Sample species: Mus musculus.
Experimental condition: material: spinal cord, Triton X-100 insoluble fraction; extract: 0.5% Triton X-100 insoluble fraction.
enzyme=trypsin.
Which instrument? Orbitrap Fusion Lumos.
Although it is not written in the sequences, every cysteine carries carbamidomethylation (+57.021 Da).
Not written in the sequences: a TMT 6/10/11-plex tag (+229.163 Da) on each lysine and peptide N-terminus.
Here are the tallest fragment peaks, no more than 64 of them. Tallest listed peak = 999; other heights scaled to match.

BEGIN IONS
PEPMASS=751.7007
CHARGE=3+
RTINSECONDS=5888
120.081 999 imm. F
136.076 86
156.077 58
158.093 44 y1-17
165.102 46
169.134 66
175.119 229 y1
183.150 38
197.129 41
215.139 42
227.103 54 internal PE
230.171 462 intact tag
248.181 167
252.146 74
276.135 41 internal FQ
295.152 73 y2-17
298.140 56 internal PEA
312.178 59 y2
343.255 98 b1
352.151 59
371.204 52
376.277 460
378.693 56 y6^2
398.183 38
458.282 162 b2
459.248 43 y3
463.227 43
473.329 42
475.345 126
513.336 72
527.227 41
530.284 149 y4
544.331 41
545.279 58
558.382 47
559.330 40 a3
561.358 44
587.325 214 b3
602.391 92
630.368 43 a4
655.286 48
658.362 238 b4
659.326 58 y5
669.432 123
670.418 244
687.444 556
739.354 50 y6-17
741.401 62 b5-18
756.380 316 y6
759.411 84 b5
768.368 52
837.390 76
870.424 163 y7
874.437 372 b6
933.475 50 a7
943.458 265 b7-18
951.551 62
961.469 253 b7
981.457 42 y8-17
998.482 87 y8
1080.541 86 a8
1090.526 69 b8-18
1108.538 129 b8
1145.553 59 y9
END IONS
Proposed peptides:
- LDEATDSFFQNPEAFHR	99%
Molecular formula: C98[13C]4H146N25[15N]O32 | Calculated mass: 2252.0701 Da | Share of listed intensity explained: 63% | Taxon: Mus musculus | Measured neutral mass: 2252.080 Da | Residues the ladder does not order: none